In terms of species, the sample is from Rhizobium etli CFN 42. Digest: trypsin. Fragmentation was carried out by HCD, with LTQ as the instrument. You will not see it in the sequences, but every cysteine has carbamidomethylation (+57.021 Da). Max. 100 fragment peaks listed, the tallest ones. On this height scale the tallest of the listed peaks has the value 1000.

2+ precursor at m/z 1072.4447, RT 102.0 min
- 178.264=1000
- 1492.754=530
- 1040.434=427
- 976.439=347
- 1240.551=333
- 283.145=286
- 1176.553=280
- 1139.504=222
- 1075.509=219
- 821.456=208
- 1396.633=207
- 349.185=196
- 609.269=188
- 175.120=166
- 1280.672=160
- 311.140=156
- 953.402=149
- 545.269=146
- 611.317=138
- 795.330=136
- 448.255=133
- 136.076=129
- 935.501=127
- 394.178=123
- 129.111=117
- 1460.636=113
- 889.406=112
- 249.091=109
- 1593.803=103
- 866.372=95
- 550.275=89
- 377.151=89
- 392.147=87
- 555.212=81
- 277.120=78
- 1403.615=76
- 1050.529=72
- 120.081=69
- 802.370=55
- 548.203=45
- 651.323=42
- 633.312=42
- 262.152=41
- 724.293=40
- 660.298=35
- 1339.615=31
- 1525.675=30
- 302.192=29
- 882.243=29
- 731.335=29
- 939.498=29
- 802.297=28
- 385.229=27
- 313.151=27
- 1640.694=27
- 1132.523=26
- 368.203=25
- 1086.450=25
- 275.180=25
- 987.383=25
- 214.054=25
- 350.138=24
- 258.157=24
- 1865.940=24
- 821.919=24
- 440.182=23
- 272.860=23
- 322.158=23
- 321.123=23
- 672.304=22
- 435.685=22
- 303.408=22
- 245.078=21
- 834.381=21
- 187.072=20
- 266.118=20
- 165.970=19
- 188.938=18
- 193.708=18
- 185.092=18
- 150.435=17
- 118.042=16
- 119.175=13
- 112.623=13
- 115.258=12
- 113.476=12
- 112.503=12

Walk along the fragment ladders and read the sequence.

The uncharged mass of the precursor at m/z 1072.4447 (2+) is 2142.875 Da.

We read the y series from the C-terminus, starting from water plus a proton (19.018):
y1 175.120: +156.102 = R
y2 322.158: +147.038 = M(+15.99)
y(n) 609.269: +287.111 = a gap that could be T + W
y(n) 724.293: +115.024 = D
y(n) 795.330: +71.037 = A
y(n) 866.372: +71.042 = A
y(n) 953.402: +87.030 = S
y(n) 1040.434: +87.032 = S
y(n) 1139.504: +99.070 = V
y(n) 1240.551: +101.047 = T
y(n) 1403.615: +163.064 = Y
y(n) 1460.636: +57.021 = G
Gap from the last y ion to MH+: 683.25 = a stretch that the mass alone does not identify

b ladder (N-terminus first), start = proton (1.007):
b2 311.140: +310.133 = a gap that could be F + Y
b3 440.182: +129.042 = E
b4 555.212: +115.030 = D

Given the precursor mass, the b ion at 555.212 and the y ion at 1460.636 break bonds that are 129.04 apart: E

Partial sequence: <310.133>EDEGYTVSSAAD<287.111>M(ox)R.

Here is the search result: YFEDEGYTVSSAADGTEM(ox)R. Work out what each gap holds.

YF weighs 310.132, for the gap of 310.133.
GTE weighs 287.112, for the gap of 287.111.
Whole peptide: calculated 2142.869 Da, measured 2142.875.

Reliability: confident
Ion assignments:
120.081 imm. F
136.076 imm. Y
175.120 y1+
258.157 y2-CH4SO+
283.145 a2+
311.140 b2+
322.158 y2+
350.138 internal-EGY
392.147 internal-FED
440.182 b3+
545.269 y5-CH4SO+
555.212 b4+
609.269 y5+
660.298 y6-CH4SO+
724.293 y6+
731.335 y7-CH4SO+
795.330 y7+
802.370 y8-CH4SO+
866.372 y8+
889.406 y9-CH4SO+
953.402 y9+
976.439 y10-CH4SO+
987.383 b8-H2O+
1040.434 y10+
1075.509 y11-CH4SO+
1086.450 b9-H2O+
1139.504 y11+
1176.553 y12-CH4SO+
1240.551 y12+
1339.615 y13-CH4SO+
1396.633 y14-CH4SO+
1403.615 y13+
1460.636 y14+
1525.675 y15-CH4SO+